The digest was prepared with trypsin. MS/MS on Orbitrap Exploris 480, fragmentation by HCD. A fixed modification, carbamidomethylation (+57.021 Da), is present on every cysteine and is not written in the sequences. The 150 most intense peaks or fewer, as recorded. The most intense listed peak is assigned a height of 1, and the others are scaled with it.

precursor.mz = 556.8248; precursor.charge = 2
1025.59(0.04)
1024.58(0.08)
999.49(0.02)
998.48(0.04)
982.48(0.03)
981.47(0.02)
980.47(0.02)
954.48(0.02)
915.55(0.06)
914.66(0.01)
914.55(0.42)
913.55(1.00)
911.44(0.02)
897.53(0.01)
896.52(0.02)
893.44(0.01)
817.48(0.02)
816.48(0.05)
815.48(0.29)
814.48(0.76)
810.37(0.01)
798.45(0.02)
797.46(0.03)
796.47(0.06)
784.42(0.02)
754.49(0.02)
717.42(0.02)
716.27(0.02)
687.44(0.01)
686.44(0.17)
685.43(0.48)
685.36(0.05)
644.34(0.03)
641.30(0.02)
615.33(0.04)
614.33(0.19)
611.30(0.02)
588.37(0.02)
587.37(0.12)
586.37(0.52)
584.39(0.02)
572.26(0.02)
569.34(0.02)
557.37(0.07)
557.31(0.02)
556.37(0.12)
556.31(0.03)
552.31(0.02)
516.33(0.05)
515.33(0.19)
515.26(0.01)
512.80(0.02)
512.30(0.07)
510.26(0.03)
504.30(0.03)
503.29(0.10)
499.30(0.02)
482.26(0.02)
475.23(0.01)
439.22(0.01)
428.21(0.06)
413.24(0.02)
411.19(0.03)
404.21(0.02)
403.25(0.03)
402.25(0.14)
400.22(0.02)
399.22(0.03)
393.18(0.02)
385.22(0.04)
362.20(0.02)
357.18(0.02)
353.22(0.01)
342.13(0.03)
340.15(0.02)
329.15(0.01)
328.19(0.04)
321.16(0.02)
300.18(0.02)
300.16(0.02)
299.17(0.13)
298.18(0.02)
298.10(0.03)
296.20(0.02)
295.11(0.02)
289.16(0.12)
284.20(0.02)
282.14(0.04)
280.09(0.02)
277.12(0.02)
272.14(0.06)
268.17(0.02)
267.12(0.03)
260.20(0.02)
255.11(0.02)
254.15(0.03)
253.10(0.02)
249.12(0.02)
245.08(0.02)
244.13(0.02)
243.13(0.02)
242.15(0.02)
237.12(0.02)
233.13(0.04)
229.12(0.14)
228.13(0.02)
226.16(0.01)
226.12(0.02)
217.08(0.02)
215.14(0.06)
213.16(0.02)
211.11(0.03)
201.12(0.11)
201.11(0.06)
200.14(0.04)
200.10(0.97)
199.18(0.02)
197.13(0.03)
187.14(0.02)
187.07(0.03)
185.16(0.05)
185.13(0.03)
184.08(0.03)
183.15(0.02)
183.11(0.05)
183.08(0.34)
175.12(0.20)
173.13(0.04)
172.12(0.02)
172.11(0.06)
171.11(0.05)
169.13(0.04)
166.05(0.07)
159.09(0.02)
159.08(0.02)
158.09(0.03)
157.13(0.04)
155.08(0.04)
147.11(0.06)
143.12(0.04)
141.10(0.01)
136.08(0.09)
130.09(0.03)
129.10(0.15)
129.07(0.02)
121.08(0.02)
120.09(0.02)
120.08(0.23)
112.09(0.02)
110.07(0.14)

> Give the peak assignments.
175.12	y1 +R
289.16	y2 +N
402.25	y3 +L
515.33	y4 +L
586.37	y5 +A
685.43	y6 +V
814.48	y7 +E
913.55	y8 +V
200.10	b2 +AQ
299.17	b3 +V
428.21	b4 +E
158.09	y1-NH3
272.14	y2-NH3
385.22	y3-NH3
569.34	y5-NH3
796.47	y7-H2O
896.52	y8-NH3
1024.58	y9-NH3
512.30	y9-H2O++
183.08	b2-NH3
282.14	b3-NH3
411.19	b4-NH3
510.26	b5-NH3
172.11	a2
400.22	a4
143.12	int VA-CO
157.13	int AL-CO
171.11	int VA
185.13	int AL
200.14	int QV-CO
201.12	int VE-CO
211.11	int VE-H2O
228.13	int QV
229.12	int VE
284.20	int VAL
300.16	int EVA
328.19	int VEV
357.18	int QVE
399.22	int VEVA
413.24	int EVAL
112.09	R-NH3 immonium
172.12	int VA M+1
184.08	b2-NH3 M+1
201.11	b2 M+1
300.18	b3 M+1
403.25	y3 M+1
512.80	y9-H2O++ M+1
516.33	y4 M+1
587.37	y5 M+1
588.37	y5 M+2
686.44	y6 M+1
687.44	y6 M+2
815.48	y7 M+1
816.48	y7 M+2
817.48	y7 M+3
897.53	y8-NH3 M+1
914.55	y8 M+1
915.55	y8 M+2

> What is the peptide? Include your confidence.
1. AQVEVALLNR	near certain

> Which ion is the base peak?
That's y8 at m/z 913.55, in other words the last 8 residues (VEVALLNR), charge 1+.

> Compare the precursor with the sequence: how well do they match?
With a calculated m/z of 556.8248, the error comes to +0.1 ppm.

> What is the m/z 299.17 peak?
The ion observed at m/z 299.17 is b3. It represents the first 3 residues (AQV), charge 1+.

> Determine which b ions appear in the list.
b2, b3 and b4.